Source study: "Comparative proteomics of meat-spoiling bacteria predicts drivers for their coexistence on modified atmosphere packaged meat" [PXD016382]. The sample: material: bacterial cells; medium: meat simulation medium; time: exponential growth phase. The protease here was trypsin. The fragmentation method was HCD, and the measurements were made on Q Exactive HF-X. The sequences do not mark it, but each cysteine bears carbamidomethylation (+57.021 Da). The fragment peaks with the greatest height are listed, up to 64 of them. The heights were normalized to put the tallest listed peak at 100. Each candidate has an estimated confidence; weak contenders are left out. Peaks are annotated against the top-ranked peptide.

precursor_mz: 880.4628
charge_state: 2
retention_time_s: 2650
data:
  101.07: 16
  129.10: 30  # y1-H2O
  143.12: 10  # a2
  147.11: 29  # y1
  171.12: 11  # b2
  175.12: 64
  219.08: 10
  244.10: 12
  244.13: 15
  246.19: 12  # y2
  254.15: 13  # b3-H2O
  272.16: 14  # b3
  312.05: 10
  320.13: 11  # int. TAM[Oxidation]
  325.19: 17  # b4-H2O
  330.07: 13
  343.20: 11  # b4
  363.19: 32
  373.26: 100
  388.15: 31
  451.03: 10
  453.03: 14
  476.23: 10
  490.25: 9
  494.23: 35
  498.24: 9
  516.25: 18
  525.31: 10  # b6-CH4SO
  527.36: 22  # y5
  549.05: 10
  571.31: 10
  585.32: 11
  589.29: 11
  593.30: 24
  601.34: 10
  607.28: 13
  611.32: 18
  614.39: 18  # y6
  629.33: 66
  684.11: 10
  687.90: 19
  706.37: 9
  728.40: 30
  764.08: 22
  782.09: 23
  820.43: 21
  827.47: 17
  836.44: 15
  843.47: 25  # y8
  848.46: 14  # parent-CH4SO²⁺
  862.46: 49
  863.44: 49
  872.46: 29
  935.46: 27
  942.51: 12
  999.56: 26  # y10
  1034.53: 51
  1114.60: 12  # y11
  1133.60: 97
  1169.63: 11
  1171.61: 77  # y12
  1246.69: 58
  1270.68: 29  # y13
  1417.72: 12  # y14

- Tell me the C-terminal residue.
  K = lysine.

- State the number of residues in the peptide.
  18 residues in total.

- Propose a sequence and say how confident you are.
  GITAM[Oxidation]VGDGVNDSPALVK (0.99)